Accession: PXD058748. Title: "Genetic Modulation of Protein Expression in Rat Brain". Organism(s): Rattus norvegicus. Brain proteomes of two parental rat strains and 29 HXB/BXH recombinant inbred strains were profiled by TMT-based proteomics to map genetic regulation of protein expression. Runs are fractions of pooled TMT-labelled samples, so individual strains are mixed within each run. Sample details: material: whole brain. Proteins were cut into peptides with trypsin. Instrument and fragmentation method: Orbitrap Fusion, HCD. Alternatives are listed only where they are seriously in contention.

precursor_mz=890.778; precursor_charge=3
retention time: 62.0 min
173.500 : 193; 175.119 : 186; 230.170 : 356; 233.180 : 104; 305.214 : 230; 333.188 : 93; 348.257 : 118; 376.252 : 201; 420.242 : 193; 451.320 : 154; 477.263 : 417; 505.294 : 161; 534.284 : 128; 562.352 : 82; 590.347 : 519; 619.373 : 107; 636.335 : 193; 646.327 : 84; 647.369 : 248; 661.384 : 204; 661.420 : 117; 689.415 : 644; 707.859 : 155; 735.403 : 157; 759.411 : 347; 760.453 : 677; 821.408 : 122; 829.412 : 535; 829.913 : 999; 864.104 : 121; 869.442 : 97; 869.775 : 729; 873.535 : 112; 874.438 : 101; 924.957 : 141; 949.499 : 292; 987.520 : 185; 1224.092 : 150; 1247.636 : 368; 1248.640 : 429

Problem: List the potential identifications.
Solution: [TMTpro]-AEMVVDPETM[Oxidation]PYLDIANQTGR
Confidence in the match: 99%

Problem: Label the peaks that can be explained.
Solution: 175.119 is y1; 333.188 is y3; 646.327 is y6; 759.411 is y7; 874.438 is y8; 987.520 is y9; 1247.636 is y11; 376.252 is b1; 505.294 is b2; 636.335 is b3; 735.403 is b4; 949.499 is b6; 348.257 is a1; 869.442 is prec-CH4SO(3+); 305.214 is intact tag; 1248.640 is y11 13C

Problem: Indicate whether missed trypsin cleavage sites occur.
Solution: No.

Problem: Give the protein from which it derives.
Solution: Negative regulator of ubiquitin-like proteins 1 (Nub1, A0ABK0LZ87), residues 208 to 228.

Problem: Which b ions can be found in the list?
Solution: b1, b2, b3, b4 and b6.

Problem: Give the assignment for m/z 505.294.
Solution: mz=505.294; ion=b2; description=the first 2 residues (AE), charge 1+